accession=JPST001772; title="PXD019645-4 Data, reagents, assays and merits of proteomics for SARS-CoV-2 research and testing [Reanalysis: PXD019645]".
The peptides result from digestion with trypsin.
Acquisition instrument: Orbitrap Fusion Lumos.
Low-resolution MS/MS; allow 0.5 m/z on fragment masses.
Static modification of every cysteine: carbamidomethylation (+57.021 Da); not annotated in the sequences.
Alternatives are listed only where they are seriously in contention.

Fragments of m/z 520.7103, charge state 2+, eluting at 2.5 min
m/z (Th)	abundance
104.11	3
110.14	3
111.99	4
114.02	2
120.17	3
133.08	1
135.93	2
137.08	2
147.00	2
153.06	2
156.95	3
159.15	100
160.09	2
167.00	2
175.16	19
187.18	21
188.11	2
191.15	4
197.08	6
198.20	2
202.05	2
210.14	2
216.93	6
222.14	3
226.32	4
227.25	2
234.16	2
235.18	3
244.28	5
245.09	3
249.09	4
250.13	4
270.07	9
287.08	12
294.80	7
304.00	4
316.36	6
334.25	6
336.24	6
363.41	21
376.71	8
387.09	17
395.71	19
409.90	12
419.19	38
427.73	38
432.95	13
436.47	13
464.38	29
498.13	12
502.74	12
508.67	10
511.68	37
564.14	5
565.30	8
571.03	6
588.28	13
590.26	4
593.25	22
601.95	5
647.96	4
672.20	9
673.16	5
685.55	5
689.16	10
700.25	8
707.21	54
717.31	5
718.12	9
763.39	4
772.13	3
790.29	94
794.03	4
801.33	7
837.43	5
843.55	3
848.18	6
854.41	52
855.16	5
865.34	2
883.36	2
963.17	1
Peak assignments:
m/z 175.16: y1
m/z 464.38: y3
m/z 593.25: y4
m/z 707.21: y5
m/z 854.41: y6
m/z 427.73: y6²⁺
m/z 187.18: b2
m/z 334.25: b3
m/z 837.43: y6-NH3
m/z 159.15: a2
m/z 511.68: p-H2O²⁺
Rank 1: SVM[Oxidation]NECER (confident, 99%)
Molecular formula: C38H65N13O17S2; Theoretical neutral mass: 1039.4063 Da; Matched intensity: 42%; Backbone bonds with an ion: 5 of 7; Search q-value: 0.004; Measured neutral mass: 1039.406 Da